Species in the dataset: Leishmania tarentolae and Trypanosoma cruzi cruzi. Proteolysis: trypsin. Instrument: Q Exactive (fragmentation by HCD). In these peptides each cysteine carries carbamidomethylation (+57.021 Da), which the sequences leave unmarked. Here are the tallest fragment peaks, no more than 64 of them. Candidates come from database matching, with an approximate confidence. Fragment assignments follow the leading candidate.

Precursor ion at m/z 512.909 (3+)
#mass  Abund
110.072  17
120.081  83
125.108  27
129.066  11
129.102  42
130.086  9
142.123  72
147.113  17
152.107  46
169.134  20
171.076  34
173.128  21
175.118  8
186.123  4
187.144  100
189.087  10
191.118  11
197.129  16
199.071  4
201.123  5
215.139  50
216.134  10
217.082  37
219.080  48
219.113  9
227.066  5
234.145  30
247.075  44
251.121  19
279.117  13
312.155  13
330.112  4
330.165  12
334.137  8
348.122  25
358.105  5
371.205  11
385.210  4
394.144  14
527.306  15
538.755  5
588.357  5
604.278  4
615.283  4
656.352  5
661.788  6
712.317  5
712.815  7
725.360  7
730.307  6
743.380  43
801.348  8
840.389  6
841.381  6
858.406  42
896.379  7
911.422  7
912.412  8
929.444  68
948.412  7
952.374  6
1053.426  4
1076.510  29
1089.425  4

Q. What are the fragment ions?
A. y1 147.113; y2 234.145; y3 371.205; y4 527.306; y5 656.352; y6 743.380; y7 858.406; y8 929.444; y9 1076.510; y9 2+ 538.755; y10 2+ 604.278; y11 2+ 661.788; y12 2+ 712.317; b2 215.139; b3 330.165; y1-H2O 129.102; y1-NH3 130.086; y2-H2O 216.134; y7-H2O 840.389; y7-NH3 841.381; y8-NH3 912.412; b2-H2O 197.129; b3-H2O 312.155; a2 187.144; internal TD-CO 189.087; internal FA-CO 191.118; internal TD-H2O 199.071; internal TD 217.082; internal DM-CO 219.080; internal FA 219.113; internal DM 247.075; internal MF-CO 251.121; internal MF 279.117; internal TDM-H2O 330.112; internal FAD 334.137; internal TDM 348.122; internal DMF 394.144; imm(H) 110.072; imm(F) 120.081; y12 2+ M+1 712.815

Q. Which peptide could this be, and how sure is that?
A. LTDMFADSERHSK, probability 99%

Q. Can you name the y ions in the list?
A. y1, y2, y3, y4, y5, y6, y7, y8, y9, y10, y11 and y12.

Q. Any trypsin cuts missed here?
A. Uncut after R10; total 1.